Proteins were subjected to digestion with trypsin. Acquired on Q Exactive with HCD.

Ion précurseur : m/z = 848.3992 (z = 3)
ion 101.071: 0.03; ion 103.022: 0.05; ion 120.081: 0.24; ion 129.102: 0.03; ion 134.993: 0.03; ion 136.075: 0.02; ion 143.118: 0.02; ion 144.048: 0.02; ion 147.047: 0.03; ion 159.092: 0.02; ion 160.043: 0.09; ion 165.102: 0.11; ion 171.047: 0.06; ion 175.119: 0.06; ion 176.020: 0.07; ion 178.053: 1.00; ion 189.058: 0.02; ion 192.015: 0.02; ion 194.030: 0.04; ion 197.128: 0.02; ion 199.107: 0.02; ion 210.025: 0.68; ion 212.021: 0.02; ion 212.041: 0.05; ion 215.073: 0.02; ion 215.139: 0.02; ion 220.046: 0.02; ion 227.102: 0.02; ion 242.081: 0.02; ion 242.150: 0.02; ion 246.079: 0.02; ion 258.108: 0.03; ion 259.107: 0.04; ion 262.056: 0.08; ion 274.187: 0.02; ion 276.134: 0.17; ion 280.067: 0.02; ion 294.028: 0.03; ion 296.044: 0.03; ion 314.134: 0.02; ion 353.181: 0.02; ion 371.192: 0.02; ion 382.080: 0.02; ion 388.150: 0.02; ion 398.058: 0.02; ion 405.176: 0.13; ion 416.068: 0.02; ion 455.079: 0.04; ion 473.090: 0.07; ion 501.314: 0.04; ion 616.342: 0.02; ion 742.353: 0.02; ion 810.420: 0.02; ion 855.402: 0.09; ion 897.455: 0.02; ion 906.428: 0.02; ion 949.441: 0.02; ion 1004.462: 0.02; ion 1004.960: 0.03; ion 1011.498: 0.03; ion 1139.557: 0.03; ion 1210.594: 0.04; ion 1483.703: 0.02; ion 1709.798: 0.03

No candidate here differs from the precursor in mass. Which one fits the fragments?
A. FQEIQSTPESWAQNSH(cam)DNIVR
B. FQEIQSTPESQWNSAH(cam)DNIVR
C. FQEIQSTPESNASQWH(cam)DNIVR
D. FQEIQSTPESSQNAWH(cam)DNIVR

FQEIQSTPESWAQNSH(cam)DNIVR, labeled A.

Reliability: 90%
Labelled peaks:
101.071,imm Q
120.081,imm F
159.092,imm W
175.119,y1
259.107,b2-NH3
274.187,y2
276.134,b2
314.134,int PES
353.181,int QEI-H2O
371.192,int QEI
388.150,b3-NH3
405.176,b3
501.314,y4
616.342,y5
742.353,y12^2
810.420,y6
855.402,y14^2
897.455,y7
949.441,y16^2
1004.462,y17-H2O^2
1004.960,y17-NH3^2
1011.498,y8
1139.557,y9
1210.594,y10
1483.703,y12
1709.798,y14